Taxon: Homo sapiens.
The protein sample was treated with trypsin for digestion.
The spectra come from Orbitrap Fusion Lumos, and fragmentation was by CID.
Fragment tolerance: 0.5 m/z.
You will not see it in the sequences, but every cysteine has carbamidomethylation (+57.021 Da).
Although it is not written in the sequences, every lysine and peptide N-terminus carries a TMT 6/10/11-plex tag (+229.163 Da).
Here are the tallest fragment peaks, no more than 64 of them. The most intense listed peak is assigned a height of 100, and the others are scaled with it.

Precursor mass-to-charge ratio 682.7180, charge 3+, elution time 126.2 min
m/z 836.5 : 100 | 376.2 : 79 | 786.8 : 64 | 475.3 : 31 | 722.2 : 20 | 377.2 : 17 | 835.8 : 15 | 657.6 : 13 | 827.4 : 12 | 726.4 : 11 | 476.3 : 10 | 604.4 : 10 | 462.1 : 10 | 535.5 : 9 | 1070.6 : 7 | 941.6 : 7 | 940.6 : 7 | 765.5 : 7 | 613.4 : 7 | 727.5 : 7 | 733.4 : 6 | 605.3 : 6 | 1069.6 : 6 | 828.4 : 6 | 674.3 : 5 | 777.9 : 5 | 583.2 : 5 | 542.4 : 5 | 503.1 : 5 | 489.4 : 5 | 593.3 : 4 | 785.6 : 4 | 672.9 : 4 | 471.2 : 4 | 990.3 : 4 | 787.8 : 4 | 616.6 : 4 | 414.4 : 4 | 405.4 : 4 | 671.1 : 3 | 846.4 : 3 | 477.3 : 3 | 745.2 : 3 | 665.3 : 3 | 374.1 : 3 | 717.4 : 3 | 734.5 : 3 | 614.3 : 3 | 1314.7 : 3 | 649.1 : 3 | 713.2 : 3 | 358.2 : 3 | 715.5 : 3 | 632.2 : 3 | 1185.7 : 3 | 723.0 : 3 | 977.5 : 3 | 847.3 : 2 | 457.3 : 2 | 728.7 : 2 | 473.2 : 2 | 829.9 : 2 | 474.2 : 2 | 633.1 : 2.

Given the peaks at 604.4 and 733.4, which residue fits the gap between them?
Taking the difference yields 129.0, in agreement with glutamate (E), residue mass 129.0.

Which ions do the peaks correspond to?
y1 +K 376.2, y2 +V 475.3, y3 +E 604.4, y4 +E 733.4, y6 +DE 977.5, y10++ 717.4, b1 +Q 358.2, b2 +L 471.2, b3 +A 542.4, b4 +A 613.4, b5 +L 726.4, b7 +TL 940.6, b8 +E 1069.6, b8++ 535.5, b10++ +DE 657.6, b11++ +E 722.2, b12++ +E 786.8, y4-H2O 715.5, b7-H2O++ 462.1, b13++ or y13-H2O++ 835.8, y1 iso1 377.2, y2 iso1 476.3, b4 iso1 614.3, b5 iso1 727.5, y4 iso1 734.5

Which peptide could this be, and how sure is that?
1) QLAALTLEDEEEVK (very strong)

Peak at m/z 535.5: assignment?
The m/z 535.5 peak is b8++, meaning the first 8 residues (QLAALTLE), charge 2+.

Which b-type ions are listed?
b1, b2, b3, b4, b5, b7, b8, b10, b11 and b12.